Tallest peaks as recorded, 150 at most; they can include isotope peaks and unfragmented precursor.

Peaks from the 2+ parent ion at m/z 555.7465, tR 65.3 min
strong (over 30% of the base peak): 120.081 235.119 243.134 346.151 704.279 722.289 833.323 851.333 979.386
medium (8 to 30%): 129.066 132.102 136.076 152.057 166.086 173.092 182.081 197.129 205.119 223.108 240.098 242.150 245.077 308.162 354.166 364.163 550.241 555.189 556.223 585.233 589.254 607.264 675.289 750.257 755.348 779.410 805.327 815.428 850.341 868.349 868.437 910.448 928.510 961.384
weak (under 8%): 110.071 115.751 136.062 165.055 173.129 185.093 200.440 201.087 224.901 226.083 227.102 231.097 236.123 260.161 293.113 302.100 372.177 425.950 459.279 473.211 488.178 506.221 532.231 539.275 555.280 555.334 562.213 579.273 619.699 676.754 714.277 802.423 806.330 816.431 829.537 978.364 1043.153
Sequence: HPEWGDEQL
Est. probability: 0.99
Modified residues: none
Chemical formula: C49H67N13O17
Error: +0.6 ppm
Intensity explained: 59%
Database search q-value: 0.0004
Stretches of unproven order: H1-P2
Assigned peaks: 110.07 Imm-H, 132.10 y1, 227.10 internal PE, 235.12 b2, 236.12 b2 iso1, 242.15 y2-H2O, 243.13 y2-NH3, 245.08 internal DE, 260.16 y2, 302.10 internal GDE, 346.15 b3-H2O, 364.16 b3, 372.18 y3-NH3, 488.18 internal EWGD, 532.23 b4-H2O, 550.24 b4, 585.23 internal PEWGD, 589.25 b5-H2O, 607.26 b5, 704.28 b6-H2O, 714.28 internal PEWGDE, 722.29 b6, 833.32 b7-H2O, 851.33 b7, 961.38 b8-H2O, 979.39 b8

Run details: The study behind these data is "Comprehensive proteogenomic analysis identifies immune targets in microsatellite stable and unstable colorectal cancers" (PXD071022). This sample is of Homo sapiens origin. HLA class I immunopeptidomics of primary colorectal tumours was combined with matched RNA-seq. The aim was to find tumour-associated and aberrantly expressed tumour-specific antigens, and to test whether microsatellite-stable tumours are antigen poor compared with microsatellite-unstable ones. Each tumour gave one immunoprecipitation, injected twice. Experimental condition: material: primary tumor tissue (rectum); clinical group: rectum adenocarcinoma; extract: HLA class I peptides (W6/32 immunoprecipitation). The samples were not digested with a protease. Acquired on Orbitrap Ascend.